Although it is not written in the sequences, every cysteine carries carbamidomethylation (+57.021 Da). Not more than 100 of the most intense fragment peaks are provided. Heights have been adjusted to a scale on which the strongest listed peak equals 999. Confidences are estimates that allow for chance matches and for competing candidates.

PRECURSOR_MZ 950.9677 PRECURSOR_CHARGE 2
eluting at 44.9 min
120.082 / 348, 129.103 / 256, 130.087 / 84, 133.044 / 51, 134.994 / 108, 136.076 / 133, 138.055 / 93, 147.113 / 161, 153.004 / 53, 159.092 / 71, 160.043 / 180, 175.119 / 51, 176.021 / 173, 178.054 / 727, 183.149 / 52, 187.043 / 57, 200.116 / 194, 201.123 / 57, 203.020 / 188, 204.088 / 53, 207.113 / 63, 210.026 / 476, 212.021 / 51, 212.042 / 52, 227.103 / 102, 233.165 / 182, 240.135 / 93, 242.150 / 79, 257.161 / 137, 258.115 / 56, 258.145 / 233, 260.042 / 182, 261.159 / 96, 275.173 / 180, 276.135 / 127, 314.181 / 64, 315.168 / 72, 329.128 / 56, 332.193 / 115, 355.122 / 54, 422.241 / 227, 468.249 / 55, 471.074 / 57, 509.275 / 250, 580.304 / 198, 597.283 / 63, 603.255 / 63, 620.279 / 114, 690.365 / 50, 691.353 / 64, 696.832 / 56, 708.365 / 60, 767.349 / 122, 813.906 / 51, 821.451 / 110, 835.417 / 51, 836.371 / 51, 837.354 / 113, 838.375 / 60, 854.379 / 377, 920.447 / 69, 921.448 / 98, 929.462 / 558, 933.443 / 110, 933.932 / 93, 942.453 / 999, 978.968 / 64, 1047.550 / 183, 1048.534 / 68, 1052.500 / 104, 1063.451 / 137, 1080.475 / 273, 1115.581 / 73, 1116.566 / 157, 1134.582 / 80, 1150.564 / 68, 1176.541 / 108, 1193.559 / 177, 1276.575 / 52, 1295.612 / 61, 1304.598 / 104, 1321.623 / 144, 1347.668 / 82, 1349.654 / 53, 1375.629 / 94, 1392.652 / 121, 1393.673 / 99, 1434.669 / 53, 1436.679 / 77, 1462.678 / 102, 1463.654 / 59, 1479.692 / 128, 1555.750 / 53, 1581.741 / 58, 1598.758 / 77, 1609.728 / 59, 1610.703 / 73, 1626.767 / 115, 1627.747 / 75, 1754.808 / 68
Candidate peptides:
1. (carb)-RFGSEFSPELQASFQK (0.70)
Precursor neutral mass: 1899.921 Da
Identified fragments: 120.082: imm(F), 129.103: y1-18, 130.087: y1-17, 147.113: y1, 200.116: b1, 227.103: internal PE, 242.150: internal LQ, 257.161: y2-18, 258.145: y2-17, 275.173: y2, 276.135: internal FQ, 422.241: y3, 468.249: internal PELQ, 509.275: y4, 580.304: y5, 597.283: b10^2, 603.255: b5-17, 620.279: b5, 690.365: y6-18, 696.832: b12^2, 708.365: y6, 767.349: b6, 821.451: y7, 836.371: b7-18, 837.354: b7-17, 854.379: b7, 942.453: precursor-17^2, 1047.550: y9, 1063.451: b9-17, 1080.475: b9, 1116.566: y10-18, 1134.582: y10, 1176.541: b10-17, 1193.559: b10, 1304.598: b11-17, 1321.623: b11, 1375.629: b12-17, 1392.652: b12, 1393.673: y12-17, 1462.678: b13-17, 1479.692: b13, 1598.758: a14, 1609.728: b14-17, 1626.767: b14, 1754.808: b15

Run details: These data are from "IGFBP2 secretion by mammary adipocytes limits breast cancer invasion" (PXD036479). Sample source (organism): Homo sapiens. Sample details: material: conditioned medium; extract: GFP-trap immunoprecipitation after DTBP cross-linking. Digestion was done with trypsin. How were the spectra acquired? On Q Exactive HF, using HCD.